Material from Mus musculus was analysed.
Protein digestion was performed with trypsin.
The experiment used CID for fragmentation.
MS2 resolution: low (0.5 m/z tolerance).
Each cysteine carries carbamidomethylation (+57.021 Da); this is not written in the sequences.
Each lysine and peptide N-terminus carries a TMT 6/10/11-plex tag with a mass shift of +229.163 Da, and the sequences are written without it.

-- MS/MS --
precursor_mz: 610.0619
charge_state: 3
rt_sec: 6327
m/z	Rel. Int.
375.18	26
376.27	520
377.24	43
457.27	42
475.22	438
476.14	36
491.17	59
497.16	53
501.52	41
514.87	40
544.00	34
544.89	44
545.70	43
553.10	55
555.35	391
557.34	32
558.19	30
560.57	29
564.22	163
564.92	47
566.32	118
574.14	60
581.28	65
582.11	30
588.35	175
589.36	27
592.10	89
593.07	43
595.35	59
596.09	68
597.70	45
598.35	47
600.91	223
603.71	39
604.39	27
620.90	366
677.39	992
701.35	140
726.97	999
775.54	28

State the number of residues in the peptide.
Residue count: 12.

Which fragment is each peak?
376.27 (y1 +K); 475.22 (y2 +V); 588.35 (y3 +L); 701.35 (y4 +I); 564.22 (b8^2+); 620.90 (b9^2+ +I); 677.39 (b10^2+ +L); 726.97 (b11^2+ +V); 555.35 (b8-H2O^2+); 377.24 (y1 M+1); 476.14 (y2 M+1); 589.36 (y3 M+1)

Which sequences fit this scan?
LIPSWTTVILVK
Assignment confidence: confident
Runners-up: none in contention

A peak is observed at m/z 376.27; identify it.
At m/z 376.27: y1, corresponding to the last residue (K), charge 1+.